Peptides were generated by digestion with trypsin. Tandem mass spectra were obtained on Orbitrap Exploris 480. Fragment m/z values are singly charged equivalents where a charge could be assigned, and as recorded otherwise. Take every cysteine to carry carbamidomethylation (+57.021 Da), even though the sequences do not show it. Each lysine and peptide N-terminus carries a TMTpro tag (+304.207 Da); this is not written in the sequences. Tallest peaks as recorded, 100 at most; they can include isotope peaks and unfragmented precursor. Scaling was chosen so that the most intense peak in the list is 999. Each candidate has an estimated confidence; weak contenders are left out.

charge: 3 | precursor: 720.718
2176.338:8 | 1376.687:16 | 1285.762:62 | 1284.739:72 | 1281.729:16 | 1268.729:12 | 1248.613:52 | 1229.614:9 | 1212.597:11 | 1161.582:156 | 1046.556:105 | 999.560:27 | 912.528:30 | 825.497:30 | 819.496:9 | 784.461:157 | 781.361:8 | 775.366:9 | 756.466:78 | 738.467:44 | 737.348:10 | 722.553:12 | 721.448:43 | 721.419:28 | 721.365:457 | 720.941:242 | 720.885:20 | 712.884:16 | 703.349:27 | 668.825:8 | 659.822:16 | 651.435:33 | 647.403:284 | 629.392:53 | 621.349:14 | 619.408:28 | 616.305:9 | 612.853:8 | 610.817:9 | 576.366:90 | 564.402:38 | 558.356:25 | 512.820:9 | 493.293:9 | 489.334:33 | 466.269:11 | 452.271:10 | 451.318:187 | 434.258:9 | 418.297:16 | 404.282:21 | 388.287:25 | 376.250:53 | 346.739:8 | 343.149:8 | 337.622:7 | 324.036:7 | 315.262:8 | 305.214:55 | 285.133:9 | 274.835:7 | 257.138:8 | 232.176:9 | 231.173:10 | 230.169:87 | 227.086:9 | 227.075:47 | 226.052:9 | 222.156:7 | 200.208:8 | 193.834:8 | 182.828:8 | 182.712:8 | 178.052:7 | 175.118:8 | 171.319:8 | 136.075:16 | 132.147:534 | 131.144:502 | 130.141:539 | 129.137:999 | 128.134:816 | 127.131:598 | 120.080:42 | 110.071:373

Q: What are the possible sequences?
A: AISAHFDDSSSSSLK
Assignment confidence: 0.99

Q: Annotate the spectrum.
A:
- 110.071: immonium H
- 120.080: immonium F
- 127.131: reporter
- 128.134: reporter
- 129.137: reporter
- 130.141: reporter
- 131.144: reporter
- 132.147: reporter
- 257.138: int. HF-CO
- 285.133: int. HF
- 305.214: whole tag
- 376.250: b1
- 451.318: y1
- 466.269: b6^2+
- 489.334: b2
- 558.356: b3-H2O
- 564.402: y2
- 576.366: b3
- 619.408: a4
- 629.392: b4-H2O
- 647.403: b4
- 651.435: y3
- 738.467: y4
- 756.466: a5
- 784.461: b5
- 825.497: y5
- 912.528: y6
- 999.560: y7
- 1046.556: b7
- 1161.582: b8
- 1212.597: y9-NH3
- 1229.614: y9
- 1248.613: b9
- 1376.687: y10